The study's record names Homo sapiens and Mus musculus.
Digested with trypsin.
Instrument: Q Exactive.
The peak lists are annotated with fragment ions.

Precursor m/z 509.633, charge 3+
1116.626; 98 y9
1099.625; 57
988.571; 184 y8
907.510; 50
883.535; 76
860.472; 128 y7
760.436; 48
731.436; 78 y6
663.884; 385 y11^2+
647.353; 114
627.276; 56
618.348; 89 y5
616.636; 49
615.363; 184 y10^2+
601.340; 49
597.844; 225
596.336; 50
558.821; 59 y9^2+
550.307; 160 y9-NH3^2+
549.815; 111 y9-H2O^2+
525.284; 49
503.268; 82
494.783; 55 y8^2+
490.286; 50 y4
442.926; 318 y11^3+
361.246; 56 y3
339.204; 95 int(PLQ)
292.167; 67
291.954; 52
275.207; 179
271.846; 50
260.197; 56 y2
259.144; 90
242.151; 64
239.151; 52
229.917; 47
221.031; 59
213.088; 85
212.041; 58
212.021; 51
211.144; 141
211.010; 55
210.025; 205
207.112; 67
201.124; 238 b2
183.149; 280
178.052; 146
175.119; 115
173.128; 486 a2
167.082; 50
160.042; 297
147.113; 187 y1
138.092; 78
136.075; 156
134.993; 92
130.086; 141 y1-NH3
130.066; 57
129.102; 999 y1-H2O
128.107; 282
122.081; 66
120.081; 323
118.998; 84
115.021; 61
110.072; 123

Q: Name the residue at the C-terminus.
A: Lysine, K.

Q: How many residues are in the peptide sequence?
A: 13 residues.

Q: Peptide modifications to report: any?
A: None to report.

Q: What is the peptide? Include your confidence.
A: {"VTPLQKELQETLK": 0.99}